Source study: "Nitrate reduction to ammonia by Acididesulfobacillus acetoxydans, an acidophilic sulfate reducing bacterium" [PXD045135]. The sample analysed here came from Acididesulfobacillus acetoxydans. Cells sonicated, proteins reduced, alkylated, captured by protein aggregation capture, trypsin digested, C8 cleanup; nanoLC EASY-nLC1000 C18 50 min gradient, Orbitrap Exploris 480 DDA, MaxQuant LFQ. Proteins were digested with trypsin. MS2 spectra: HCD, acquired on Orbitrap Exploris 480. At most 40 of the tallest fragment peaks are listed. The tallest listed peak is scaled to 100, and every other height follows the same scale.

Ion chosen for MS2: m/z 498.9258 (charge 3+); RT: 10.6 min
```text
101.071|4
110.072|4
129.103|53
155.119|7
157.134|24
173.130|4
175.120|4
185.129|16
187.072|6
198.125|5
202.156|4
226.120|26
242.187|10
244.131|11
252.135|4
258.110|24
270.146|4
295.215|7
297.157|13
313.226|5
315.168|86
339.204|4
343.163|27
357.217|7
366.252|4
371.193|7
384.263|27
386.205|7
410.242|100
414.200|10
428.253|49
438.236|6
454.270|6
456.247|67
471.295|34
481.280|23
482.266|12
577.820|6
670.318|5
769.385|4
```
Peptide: VADAQIQVADAHEK, about even
Fragment matches:
- 129.10: y1-H2O
- 670.32: y6
- 769.39: y7
- 110.07: H immonium
- 101.07: Q immonium